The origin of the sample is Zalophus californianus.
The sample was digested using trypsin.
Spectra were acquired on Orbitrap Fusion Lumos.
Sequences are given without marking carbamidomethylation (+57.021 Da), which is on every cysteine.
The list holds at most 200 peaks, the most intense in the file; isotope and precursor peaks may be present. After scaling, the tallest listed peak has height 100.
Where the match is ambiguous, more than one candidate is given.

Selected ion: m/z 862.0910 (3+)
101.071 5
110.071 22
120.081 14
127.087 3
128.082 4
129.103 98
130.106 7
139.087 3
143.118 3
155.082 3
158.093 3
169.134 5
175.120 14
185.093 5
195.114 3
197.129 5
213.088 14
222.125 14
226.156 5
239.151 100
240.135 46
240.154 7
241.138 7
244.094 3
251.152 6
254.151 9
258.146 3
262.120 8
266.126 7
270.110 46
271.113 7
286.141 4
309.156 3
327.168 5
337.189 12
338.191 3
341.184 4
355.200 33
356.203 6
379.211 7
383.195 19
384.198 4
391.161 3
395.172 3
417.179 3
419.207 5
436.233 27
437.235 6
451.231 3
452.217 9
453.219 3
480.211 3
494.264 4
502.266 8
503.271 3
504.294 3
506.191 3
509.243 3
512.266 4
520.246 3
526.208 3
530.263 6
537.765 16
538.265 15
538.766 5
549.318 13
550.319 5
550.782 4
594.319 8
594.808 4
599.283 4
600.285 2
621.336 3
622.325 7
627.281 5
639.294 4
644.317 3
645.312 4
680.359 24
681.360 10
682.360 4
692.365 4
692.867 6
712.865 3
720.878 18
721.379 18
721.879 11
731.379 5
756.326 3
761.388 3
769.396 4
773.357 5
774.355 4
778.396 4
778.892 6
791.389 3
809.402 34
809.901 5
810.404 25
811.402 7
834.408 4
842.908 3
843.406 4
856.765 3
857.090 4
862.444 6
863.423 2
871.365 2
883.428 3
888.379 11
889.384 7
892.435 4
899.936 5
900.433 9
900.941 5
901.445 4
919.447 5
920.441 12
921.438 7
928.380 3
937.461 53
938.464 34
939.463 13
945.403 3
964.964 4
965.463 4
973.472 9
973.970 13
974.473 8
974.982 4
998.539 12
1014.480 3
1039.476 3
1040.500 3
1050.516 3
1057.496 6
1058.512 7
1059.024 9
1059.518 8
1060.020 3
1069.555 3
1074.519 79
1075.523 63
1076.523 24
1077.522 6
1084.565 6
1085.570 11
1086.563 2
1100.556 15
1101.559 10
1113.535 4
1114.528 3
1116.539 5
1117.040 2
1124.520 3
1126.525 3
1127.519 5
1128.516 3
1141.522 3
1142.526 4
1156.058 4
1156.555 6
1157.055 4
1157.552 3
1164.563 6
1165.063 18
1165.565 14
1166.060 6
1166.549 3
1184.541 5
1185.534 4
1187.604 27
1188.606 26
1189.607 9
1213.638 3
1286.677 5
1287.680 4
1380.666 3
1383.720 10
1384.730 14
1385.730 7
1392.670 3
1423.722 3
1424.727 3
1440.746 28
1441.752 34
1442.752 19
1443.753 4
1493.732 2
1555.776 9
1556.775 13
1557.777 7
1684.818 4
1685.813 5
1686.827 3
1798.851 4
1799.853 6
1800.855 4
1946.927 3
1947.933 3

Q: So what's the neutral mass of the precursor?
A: Take the m/z, subtract 1.00728, multiply what remains by 3, and you get 2583.251 Da.

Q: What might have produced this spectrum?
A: QKPDGIFNEDGPVIHQEMIGGFR
Match confidence: near certain, 99%
Runners-up: none close

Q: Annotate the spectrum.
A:
ion	m/z
a1	101.071
imm H	110.071
b2-18^2+	120.081
int(GP-28)	127.087
int(GP)	155.082
y1-17	158.093
int(PV-28)	169.134
y1	175.120
int(PD-28)	185.093
int(PV)	197.129
int(PD)	213.088
int(KP)	226.156
b2-18	239.151
b2-17	240.135
b2-18 isotope	240.154
b2-17 isotope	241.138
int(NE)	244.094
int(IH)	251.152
int(GPV)	254.151
int(FN)	262.120
int(HQ)	266.126
int(PDG)	270.110
int(PDG) isotope	271.113
int(DGI)	286.141
b3-17	337.189
b3-17 isotope	338.191
int(KPD)	341.184
y3	379.211
int(PDGI)	383.195
int(PDGI) isotope	384.198
int(FNE)	391.161
int(HQE)	395.172
y4-17	419.207
y4	436.233
y4 isotope	437.235
b4-18	451.231
b4-17	452.217
b4-17 isotope	453.219
int(FNED)	506.191
b5-17	509.243
int(HQEM)	526.208
int(PDGIF)	530.263
y9^2+	537.765
y9^2+ isotope	538.265
y9^2+ 2nd isotope	538.766
y5	549.318
y5 isotope	550.319
b6-18	621.336
b6-17	622.325
y6	680.359
y6 isotope	681.360
y6 2nd isotope	682.360
y12^2+	692.365
y12^2+ isotope	692.867
y13^2+	720.878
y13^2+ isotope	721.379
y13^2+ 2nd isotope	721.879
b7-17	769.396
y14^2+	778.396
y14^2+ isotope	778.892
y7-18	791.389
y7	809.402
y7 isotope	810.404
y7 2nd isotope	811.402
y15-17^2+	834.408
y15^2+	842.908
y15^2+ isotope	843.406
b8-17	883.428
y16^2+	899.936
y16^2+ isotope	900.433
y16^2+ 2nd isotope	900.941
y16^2+ 3rd isotope	901.445
y8-18	919.447
y8-17	920.441
y8-17 isotope	921.438
y8	937.461
y8 isotope	938.464
y8 2nd isotope	939.463
y17-17^2+	964.964
y17-17^2+ isotope	965.463
y17^2+	973.472
y17^2+ isotope	973.970
y17^2+ 2nd isotope	974.473
y17^2+ 3rd isotope	974.982
y9-17	1057.496
y9	1074.519
y9 isotope	1075.523
y9 2nd isotope	1076.523
y9 3rd isotope	1077.522
b10-18	1126.525
y21-17^2+	1156.058
y21-17^2+ isotope	1156.555
y21-17^2+ 2nd isotope	1157.055
y21-17^2+ 3rd isotope	1157.552
y21^2+	1164.563
y10	1187.604
y10 isotope	1188.606
y10 2nd isotope	1189.607
y11	1286.677
y11 isotope	1287.680
y12	1383.720
y12 isotope	1384.730
y12 2nd isotope	1385.730
y13-17	1423.722
y13-17 isotope	1424.727
y13	1440.746
y13 isotope	1441.752
y13 2nd isotope	1442.752
y13 3rd isotope	1443.753
b14-17	1493.732
y14	1555.776
y14 isotope	1556.775
y14 2nd isotope	1557.777
y15	1684.818
y15 isotope	1685.813
y15 2nd isotope	1686.827
y16	1798.851
y16 isotope	1799.853
y16 2nd isotope	1800.855